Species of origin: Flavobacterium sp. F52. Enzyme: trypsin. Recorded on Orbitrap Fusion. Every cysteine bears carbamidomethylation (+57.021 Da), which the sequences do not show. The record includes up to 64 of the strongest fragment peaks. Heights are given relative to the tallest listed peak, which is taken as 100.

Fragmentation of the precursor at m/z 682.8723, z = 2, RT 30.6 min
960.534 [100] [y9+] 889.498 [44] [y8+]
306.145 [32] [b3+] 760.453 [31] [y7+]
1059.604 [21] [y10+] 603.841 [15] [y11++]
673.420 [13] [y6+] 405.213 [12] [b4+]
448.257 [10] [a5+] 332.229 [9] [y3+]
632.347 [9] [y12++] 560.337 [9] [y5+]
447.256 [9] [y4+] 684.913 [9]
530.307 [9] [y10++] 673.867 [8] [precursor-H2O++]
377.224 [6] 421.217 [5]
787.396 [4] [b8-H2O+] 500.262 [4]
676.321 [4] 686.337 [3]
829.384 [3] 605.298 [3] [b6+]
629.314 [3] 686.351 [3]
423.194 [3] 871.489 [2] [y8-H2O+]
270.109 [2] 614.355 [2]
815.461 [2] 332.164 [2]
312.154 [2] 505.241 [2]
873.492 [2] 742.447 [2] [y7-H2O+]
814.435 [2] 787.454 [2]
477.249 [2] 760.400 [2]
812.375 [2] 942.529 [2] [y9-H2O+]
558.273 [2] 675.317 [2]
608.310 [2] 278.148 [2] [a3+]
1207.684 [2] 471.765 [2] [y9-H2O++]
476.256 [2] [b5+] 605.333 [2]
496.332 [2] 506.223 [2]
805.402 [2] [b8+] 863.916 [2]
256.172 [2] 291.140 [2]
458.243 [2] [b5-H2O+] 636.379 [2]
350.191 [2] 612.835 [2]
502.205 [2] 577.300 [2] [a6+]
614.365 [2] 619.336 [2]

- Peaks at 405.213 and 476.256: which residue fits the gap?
  The distance between the peaks is 71.043, which fits the residue mass of alanine (A), 71.037.

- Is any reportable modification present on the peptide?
  No, nothing to report.

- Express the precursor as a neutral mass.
  1363.730 Da, calculated as (m/z − 1.00728) × 2.

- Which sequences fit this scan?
  TGFVAESLLDGKK (confidence 85%); else TGFVAESLIDGKK (confidence 15%)
The sequence fits with Ile and with Leu.